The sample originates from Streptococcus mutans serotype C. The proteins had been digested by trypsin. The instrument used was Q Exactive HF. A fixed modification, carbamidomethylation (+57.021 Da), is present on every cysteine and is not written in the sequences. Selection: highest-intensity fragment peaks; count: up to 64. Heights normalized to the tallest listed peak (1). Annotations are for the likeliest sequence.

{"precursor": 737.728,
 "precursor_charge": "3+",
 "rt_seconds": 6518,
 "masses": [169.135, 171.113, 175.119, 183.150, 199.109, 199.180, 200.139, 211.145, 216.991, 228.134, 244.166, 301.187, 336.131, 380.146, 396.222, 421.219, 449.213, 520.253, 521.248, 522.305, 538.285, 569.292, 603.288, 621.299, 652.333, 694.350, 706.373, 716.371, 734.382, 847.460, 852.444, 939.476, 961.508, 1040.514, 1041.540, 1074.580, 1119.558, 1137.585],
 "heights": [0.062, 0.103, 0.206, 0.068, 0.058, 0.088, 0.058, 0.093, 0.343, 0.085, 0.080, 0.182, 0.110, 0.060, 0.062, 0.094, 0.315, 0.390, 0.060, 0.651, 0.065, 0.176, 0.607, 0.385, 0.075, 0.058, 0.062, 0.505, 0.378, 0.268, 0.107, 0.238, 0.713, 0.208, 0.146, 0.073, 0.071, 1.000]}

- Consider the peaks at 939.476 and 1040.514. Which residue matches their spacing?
  They sit 101.038 apart, and that matches threonine (T) (residue mass 101.048).

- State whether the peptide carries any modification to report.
  Yes. The peptide carries the following: cyclisation to pyroglutamate on the N-terminus.

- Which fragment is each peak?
  538.285 -> y4; 652.333 -> y5; 852.444 -> y7; 939.476 -> y8; 1040.514 -> y9; 1137.585 -> y10; 569.292 -> y10 2+; 336.131 -> b3; 449.213 -> b4; 520.253 -> b5; 621.299 -> b6; 734.382 -> b7; 847.460 -> b8; 961.508 -> b9; 1074.580 -> b10; 1119.558 -> y10-H2O; 603.288 -> b6-H2O; 716.371 -> b7-H2O; 421.219 -> a4; 171.113 -> PT-CO internal; 183.150 -> IP-CO internal; 199.109 -> PT internal; 200.139 -> LN-CO internal; 211.145 -> IP internal; 228.134 -> LN internal

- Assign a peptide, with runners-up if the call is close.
  1. [Gln->pyro-Glu]-QSHLATILNIPTSSLNEYVK	0.99

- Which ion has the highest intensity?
  That peak, m/z 1137.585, is y10: the last 10 residues (PTSSLNEYVK), charge 1+.

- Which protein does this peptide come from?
  Transcriptional regulator (A0A0H5BB73), residues 32 to 51; it is shared, with other genes numbering 6.

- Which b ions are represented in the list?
  b3, b4, b5, b6, b7, b8, b9 and b10.